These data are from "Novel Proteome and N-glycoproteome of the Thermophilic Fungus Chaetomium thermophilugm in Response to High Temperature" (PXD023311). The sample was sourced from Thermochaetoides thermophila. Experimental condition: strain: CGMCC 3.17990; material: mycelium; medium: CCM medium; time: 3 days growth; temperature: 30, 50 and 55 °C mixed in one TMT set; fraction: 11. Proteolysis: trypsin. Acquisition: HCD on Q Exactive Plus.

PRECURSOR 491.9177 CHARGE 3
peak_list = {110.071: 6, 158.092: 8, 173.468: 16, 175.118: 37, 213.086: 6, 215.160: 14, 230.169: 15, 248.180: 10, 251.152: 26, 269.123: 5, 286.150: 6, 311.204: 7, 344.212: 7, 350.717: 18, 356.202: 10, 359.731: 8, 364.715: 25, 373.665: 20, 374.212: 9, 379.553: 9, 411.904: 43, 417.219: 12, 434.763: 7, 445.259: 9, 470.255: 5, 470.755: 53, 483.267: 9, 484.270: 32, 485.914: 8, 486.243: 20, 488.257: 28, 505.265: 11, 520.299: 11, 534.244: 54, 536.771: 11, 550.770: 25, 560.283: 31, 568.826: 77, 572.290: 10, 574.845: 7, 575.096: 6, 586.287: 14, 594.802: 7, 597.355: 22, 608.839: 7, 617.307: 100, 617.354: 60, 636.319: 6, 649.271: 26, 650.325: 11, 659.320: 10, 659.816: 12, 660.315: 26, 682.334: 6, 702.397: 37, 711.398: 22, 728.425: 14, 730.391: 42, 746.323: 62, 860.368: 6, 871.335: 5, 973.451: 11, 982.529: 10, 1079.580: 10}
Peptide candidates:
1. [+229.1629]-RDLNPDC[+57.0215]AQR, 0.99
Mods: a TMT 6/10/11-plex tag on the N-terminus and carbamidomethylation on C7
Formula: C56[13C]4H101N20[15N]O20S
Calculated mass: 1472.7357 Da
Bonds covered: 8 of 9
From protein: Tyrosinase copper-binding domain-containing protein (CTHT_0018720, G0S2W4)
Position in protein: 237-246
Protein's organism: Chaetomium thermophilum
Measured neutral mass: 1472.731 Da
Residues whose order the peaks leave open: R1-D2
Assignments: 158.092: y1-17; 175.118: y1; 213.086: internal-PD; 230.169: tag ion; 251.152: b2^2+; 286.150: y2-17; 356.202: b4-17^2+; 364.715: b4^2+; 373.665: y6^2+; 374.212: y3; 470.755: b6^2+; 484.270: b2-17; 485.914: precursor-18^3+; 486.243: precursor-17^3+; 534.244: y4; 550.770: b7^2+; 586.287: b8^2+; 597.355: b3-17; 649.271: y5; 711.398: b4-17; 728.425: b4; 746.323: y6; 860.368: y7; 973.451: y8
Likely interfering peptide: [+229.1629]-NTDGLPPK[+229.1629]GHAAGNR (4+, m/z 491.53): 417.219: y4; 445.259: b2; 488.257: y5; 560.283: b3; 617.307: b4; 682.334: y7; 730.391: b5